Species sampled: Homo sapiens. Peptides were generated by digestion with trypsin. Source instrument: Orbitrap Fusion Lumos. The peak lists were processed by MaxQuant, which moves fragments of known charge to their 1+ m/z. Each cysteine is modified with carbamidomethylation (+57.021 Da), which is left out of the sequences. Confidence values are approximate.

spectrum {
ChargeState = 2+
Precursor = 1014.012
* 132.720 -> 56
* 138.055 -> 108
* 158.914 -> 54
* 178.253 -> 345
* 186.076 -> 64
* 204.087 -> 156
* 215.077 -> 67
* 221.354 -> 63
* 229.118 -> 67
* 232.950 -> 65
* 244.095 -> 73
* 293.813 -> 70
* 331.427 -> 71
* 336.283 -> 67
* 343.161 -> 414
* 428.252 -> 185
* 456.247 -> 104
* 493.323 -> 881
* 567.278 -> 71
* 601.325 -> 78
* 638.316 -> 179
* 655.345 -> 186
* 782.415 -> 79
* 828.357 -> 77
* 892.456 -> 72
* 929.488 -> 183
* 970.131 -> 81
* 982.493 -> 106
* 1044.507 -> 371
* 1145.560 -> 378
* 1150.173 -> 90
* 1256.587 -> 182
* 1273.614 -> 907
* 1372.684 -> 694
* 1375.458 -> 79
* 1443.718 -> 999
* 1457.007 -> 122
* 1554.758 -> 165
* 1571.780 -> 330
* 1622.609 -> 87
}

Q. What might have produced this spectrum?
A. VENLQAVQTDFSSDPLQK[+8.0142] (prob. 0.99)

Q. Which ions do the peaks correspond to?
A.
229.118 → b2
343.161 → b3
428.252 → a4
456.247 → b4
493.323 → y4
567.278 → b5-NH3
638.316 → b6-NH3
655.345 → b6
782.415 → y7
929.488 → y8
1044.507 → y9
1145.560 → y10
1256.587 → y11-NH3
1273.614 → y11
1372.684 → y12
1443.718 → y13
1554.758 → y14-NH3
1571.780 → y14

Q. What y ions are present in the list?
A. y4, y7, y8, y9, y10, y11, y12, y13 and y14.

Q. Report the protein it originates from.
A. Guanine nucleotide-exchange factor SEC12 (PREB, Q9HCU5), residues 141 to 158.

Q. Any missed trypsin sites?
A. None present.

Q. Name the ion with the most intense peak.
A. The identity of the m/z 1443.718 peak is y13: the last 13 residues (AVQTDFSSDPLQK), charge 1+.